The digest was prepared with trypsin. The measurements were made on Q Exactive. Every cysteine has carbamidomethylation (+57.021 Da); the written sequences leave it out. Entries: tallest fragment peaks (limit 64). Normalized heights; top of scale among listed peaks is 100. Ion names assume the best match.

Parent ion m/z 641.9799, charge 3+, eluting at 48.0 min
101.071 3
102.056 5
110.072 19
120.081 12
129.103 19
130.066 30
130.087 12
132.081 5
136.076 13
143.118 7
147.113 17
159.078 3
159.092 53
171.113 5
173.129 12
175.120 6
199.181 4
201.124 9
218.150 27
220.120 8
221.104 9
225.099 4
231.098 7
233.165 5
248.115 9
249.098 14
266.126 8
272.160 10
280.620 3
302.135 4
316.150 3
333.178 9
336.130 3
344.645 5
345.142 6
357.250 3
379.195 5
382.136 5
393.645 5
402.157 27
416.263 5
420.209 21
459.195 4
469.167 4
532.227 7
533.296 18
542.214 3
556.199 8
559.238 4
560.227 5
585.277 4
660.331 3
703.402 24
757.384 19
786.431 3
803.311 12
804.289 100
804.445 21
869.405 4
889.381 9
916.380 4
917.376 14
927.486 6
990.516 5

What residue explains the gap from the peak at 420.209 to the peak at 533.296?
Difference 113.087, in line with leucine or isoleucine (L/I) (residue mass 113.084).

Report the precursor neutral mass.
In daltons, 1922.918, from (m/z − 1.00728) × 3.

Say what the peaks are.
147.113 -> y1 +K, 218.150 -> y2 +A, 333.178 -> y3 +D, 420.209 -> y4 +S, 533.296 -> y5 +I, 703.402 -> y7 +GI, 804.445 -> y8 +T, 990.516 -> y9 +W, 266.126 -> b2 +QH, 129.103 -> y1-H2O, 130.087 -> y1-NH3, 201.124 -> y2-NH3, 316.150 -> y3-NH3, 786.431 -> y8-H2O, 248.115 -> b2-H2O, 249.098 -> b2-NH3, 336.130 -> b3-NH3, 559.238 -> b5-H2O, 560.227 -> b5-NH3, 344.645 -> b6-H2O++, 345.142 -> b6-NH3++, 803.311 -> b7-H2O, 804.289 -> b7-NH3, 402.157 -> b7-H2O++, 916.380 -> b8-H2O, 917.376 -> b8-NH3, 459.195 -> b8-NH3++, 101.071 -> a1, 143.118 -> int. GI-CO, 159.078 -> int. TG, 171.113 -> int. GI, 225.099 -> int. HS, 272.160 -> int. TGI, 382.136 -> int. HED, 469.167 -> int. SHED, 102.056 -> imm. E, 110.072 -> imm. H, 159.092 -> imm. W

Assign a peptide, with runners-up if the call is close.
{"QHSSHEDLWTGIISDAK": "99%"}

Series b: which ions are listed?
b2.

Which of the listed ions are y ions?
y1, y2, y3, y4, y5, y7, y8 and y9.